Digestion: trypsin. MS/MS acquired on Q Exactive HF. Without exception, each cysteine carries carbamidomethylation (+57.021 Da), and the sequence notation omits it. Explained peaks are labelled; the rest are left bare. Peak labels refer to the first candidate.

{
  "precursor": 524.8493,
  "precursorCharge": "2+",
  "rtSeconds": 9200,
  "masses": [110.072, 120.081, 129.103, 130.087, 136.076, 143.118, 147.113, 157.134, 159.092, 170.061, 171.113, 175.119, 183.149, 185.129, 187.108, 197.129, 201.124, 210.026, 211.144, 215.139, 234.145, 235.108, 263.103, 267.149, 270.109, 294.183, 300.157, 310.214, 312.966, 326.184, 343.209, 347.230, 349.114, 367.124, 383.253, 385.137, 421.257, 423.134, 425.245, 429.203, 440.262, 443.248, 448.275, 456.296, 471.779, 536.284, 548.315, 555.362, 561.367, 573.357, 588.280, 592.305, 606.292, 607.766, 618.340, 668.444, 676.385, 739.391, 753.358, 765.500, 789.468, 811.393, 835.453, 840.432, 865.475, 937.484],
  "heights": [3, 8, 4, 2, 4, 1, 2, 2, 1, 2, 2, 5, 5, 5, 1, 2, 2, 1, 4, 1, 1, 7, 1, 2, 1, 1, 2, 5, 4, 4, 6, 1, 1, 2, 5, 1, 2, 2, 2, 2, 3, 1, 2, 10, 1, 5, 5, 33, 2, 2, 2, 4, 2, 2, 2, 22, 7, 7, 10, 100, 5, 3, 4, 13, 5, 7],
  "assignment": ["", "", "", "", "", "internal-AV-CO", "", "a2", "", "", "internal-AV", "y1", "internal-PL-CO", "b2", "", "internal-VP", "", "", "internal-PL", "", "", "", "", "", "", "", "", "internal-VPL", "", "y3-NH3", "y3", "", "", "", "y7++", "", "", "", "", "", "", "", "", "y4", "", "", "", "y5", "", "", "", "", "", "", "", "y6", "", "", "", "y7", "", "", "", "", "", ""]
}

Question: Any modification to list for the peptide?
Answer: No.

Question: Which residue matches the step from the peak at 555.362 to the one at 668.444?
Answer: The gap equals 113.082 and corresponds to leucine or isoleucine (L/I), which has a residue mass of 113.084.

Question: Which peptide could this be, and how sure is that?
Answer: LAVPLVIPAR, probability 0.99